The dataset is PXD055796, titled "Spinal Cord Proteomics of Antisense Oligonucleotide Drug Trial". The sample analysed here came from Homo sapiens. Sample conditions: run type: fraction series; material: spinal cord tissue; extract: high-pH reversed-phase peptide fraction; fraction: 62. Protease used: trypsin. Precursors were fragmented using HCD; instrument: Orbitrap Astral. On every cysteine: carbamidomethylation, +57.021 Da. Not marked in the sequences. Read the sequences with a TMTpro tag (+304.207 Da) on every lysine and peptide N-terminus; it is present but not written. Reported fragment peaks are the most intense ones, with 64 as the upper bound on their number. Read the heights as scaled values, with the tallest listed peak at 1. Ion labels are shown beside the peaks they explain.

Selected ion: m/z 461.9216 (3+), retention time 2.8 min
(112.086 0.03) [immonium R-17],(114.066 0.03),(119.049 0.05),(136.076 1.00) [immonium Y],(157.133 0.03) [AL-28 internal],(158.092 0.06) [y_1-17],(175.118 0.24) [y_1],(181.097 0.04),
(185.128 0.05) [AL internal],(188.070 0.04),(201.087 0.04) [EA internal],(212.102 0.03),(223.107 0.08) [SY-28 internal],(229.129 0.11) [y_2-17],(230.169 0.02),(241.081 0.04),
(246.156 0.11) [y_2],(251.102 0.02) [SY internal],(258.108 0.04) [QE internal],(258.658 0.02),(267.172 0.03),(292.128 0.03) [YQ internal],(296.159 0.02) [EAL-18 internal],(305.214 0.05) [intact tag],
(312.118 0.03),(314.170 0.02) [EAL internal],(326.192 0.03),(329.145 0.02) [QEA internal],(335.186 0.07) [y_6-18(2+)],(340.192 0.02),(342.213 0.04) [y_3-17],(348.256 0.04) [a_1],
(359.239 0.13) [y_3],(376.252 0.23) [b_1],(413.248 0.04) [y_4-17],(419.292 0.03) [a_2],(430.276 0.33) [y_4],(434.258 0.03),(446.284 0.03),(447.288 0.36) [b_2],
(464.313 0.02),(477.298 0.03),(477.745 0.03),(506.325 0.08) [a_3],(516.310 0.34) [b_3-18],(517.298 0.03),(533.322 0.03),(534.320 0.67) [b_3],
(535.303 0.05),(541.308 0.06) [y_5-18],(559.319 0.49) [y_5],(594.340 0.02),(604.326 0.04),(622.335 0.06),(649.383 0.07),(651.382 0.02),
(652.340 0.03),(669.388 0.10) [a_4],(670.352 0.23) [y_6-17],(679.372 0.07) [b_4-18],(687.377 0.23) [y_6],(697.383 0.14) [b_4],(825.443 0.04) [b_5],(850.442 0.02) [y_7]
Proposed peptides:
1. AASYQEALAR (0.99)
Mods: only the fixed ones
Elemental formula: C54[13C]7H99N15[15N]2O19
Mass error: -3.5 ppm
Intensity explained: 87%
Protein: Glial fibrillary acidic protein (GFAP, P14136)
Residues: 321-330
Organism: Homo sapiens
Termini: one end was not made by the enzyme
Residues the ladder does not order: none